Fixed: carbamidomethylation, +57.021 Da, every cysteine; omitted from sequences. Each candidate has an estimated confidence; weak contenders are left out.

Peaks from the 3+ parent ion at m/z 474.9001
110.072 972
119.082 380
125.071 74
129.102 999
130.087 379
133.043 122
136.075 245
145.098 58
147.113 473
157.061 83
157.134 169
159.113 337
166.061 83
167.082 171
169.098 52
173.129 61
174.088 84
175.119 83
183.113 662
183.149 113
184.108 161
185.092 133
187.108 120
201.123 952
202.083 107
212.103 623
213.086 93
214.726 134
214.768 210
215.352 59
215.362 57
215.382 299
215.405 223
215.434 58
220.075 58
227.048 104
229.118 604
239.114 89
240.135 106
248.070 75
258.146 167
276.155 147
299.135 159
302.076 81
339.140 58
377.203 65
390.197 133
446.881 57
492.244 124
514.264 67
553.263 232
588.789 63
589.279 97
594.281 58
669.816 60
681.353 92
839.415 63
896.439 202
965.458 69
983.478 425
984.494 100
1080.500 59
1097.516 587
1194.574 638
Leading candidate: IDPNSGGTKYNEK
Probability: 99%
Chemical formula: C60H95N17O23; Mass error: -0.1 ppm; Share of listed intensity explained: 59%; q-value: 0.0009; Neutral mass: 1421.678 Da; Residues whose order the peaks leave open: I1-D2, G7-T8
Explained peaks:
ion	m/z
y1-H2O	129.102
y1-NH3	130.087
Y immonium	136.075
y1	147.113
int(NS-CO)	174.088
int(PN-CO)	184.108
int(DP-CO)	185.092
a2	201.123
int(NS)	202.083
int(PN)	212.103
int(DP)	213.086
b2	229.118
y2-H2O	258.146
y2	276.155
int(PNS)	299.135
y3	390.197
y9^2	492.244
y4	553.263
y11-H2O^2	588.789
y11-NH3^2	589.279
y5	681.353
y7	839.415
y8	896.439
y9-H2O	965.458
y9	983.478
y10-NH3	1080.500
y10	1097.516
y11	1194.574

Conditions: The sample comes from Mus musculus. Sample conditions: material: testis; genotype: wild type; time: adult; extract: immunoprecipitate. The sample was digested using trypsin. The spectra were recorded on Q Exactive. Note that fragments of known charge are reported as if singly charged.